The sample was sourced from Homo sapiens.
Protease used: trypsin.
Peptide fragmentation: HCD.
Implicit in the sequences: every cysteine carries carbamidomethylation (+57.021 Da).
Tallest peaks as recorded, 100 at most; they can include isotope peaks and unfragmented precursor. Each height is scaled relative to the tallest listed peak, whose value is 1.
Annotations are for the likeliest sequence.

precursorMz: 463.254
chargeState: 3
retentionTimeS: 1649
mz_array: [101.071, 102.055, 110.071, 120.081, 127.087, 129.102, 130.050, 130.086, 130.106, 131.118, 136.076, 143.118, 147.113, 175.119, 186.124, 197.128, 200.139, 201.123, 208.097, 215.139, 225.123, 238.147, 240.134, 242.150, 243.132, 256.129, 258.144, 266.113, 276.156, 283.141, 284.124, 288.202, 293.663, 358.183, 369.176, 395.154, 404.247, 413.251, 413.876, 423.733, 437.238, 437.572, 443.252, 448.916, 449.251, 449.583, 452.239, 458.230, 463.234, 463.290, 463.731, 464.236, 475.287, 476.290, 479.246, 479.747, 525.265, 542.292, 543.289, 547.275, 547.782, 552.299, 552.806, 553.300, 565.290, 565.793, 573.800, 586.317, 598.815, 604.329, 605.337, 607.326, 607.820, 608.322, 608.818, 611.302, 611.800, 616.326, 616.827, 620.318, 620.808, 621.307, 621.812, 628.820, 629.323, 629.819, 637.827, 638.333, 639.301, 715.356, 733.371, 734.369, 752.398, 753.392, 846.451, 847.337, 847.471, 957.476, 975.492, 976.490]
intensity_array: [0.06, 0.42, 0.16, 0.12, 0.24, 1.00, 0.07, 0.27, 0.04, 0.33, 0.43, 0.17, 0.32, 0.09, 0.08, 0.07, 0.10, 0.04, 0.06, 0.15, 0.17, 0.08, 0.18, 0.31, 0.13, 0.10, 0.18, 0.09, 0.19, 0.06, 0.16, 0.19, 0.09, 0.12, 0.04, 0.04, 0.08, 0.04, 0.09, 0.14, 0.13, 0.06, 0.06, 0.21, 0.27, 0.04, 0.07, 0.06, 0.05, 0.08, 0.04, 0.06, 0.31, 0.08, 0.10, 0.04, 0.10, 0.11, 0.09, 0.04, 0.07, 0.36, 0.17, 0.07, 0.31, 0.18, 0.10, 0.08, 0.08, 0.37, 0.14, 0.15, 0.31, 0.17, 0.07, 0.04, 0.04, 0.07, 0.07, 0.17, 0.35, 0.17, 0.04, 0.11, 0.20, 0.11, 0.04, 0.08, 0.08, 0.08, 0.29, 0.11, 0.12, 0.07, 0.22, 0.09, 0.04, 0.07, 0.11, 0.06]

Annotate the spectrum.
147.113 (y1 +K) | 276.156 (y2 +E) | 404.247 (y3 +K) | 475.287 (y4 +A) | 238.147 (y4^2+) | 604.329 (y5 +E) | 733.371 (y6 +E) | 846.451 (y7 +L) | 423.733 (y7^2+) | 975.492 (y8 +E) | 552.299 (y9^2+ +K) | 616.326 (y10^2+ +Q) | 413.251 (b3 +(+43.01)-IQK) | 542.292 (b4 +E) | 130.086 (y1-NH3) | 258.144 (y2-H2O) | 586.317 (y5-H2O) | 293.663 (y5-H2O^2+) | 715.356 (y6-H2O) | 358.183 (y6-H2O^2+) | 957.476 (y8-H2O) | 479.246 (y8-H2O^2+) | 607.326 (y10-H2O^2+) | 607.820 (y10-NH3^2+) | 525.265 (b4-NH3) | 129.102 (a1) | 200.139 (int AK) | 215.139 (int EL-CO) | 225.123 (int EL-H2O) | 243.132 (int EL) | 101.071 (imm Q) | 102.055 (imm E) | 130.106 (a1 iso1) | 476.290 (y4 iso1) | 479.747 (y8-H2O^2+ iso1) | 605.337 (y5 iso1) | 608.322 (y10-NH3^2+ iso1) | 608.818 (y10-NH3^2+ iso2) | 616.827 (y10^2+ iso1) | 734.369 (y6 iso1) | 976.490 (y8 iso1)

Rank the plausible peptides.
(+43.01)-IQKELEEAKEK - high

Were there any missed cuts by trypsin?
Yes, 2: after K3 and K9.